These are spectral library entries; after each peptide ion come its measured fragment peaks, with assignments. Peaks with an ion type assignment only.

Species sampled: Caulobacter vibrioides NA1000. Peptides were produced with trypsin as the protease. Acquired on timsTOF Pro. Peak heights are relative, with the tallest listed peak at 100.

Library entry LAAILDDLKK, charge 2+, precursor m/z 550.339
242.184 / 2 "int LK"
256.164 / 15 "b3+"
298.214 / 8 "int AIL"
344.147 / 11 "int LDD"
369.250 / 7 "b4+"
370.278 / 2 "y3-H2O+"
388.291 / 10 "y3+"
413.241 / 2 "int AILD"
457.226 / 6 "int ILDD"
503.321 / 14 "y4+"
618.345 / 35 "y5+"
712.379 / 5 "b7+"
731.429 / 87 "y6+"
826.497 / 3 "y7-H2O+"
844.514 / 32 "y7+"
897.547 / 2 "y8-H2O+"
915.551 / 100 "y8+"
986.590 / 68 "y9+"
Est. probability: 0.99

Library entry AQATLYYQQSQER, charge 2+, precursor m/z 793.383
271.141 / 12 "b3+"
304.158 / 8 "y2+"
354.178 / 18 "b4-H2O+"
372.186 / 9 "b4+"
432.220 / 7 "y3+"
449.237 / 9 "int ATLY"
457.276 / 11 "a5+"
467.257 / 21 "b5-H2O+"
485.272 / 23 "b5+"
519.253 / 27 "y4+"
607.798 / 5 "y9++"
620.341 / 13 "a6+"
629.296 / 5 "y5-H2O+"
630.324 / 14 "b6-H2O+"
631.310 / 5 "b6-NH3+"
647.309 / 26 "y5+"
648.328 / 23 "b6+"
693.832 / 13 "y11++"
694.338 / 13 "y11++ isotope"
775.367 / 49 "y6+"
811.390 / 12 "b7+"
921.396 / 4 "y7-NH3+"
938.432 / 100 "y7+"
1101.494 / 82 "y8+"
1214.571 / 30 "y9+"
1315.622 / 10 "y10+"
1316.629 / 14 "y10+ isotope"
1386.670 / 10 "y11+"
1496.707 / 5 "y12-H2O+"
1585.759 / 56 "precursor+"
Est. probability: 0.99

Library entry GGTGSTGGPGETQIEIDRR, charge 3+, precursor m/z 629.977
360.153 / 7 "b5+"
443.188 / 6 "b6-H2O+"
515.784 / 4 "y8++"
557.235 / 7 "b8-H2O+"
580.308 / 6 "y9++"
1216.623 / 6 "y10+"
1313.684 / 25 "y11+"
1370.696 / 40 "y12+"
1427.722 / 100 "y13+"
1528.771 / 57 "y14+"
1597.788 / 16 "y15-H2O+"
1615.807 / 40 "y15+"
1654.808 / 6 "y16-H2O+"
1672.817 / 45 "y16+"
1755.858 / 34 "y17-H2O+"
1773.877 / 17 "y17+"
1887.907 / 20 "precursor+"
Est. probability: 0.99

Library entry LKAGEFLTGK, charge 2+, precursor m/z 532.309
305.179 / 8 "y3+"
313.226 / 8 "b3+"
694.375 / 9 "y6+"
751.399 / 32 "y7+"
822.433 / 100 "y8+"
950.537 / 32 "y9+"
Est. probability: 0.99

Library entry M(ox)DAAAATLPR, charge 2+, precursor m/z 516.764
255.143 / 17 "y2-NH3+"
263.069 / 37 "b2+"
334.105 / 100 "b3+"
368.231 / 23 "y3-NH3+"
557.341 / 62 "y5+"
628.376 / 94 "y6+"
699.418 / 94 "y7+"
770.454 / 56 "y8+"
885.484 / 57 "y9+"
Est. probability: 0.90

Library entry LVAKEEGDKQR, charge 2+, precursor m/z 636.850
431.268 / 4 "y3+"
495.250 / 1 "y8++"
603.320 / 7 "y5+"
627.850 / 2 "precursor-H2O++"
732.362 / 4 "y6+"
842.414 / 2 "b8+"
861.405 / 10 "y7+"
989.506 / 3 "y8+"
1060.540 / 26 "y9+"
1272.692 / 100 "precursor+"
Est. probability: 0.99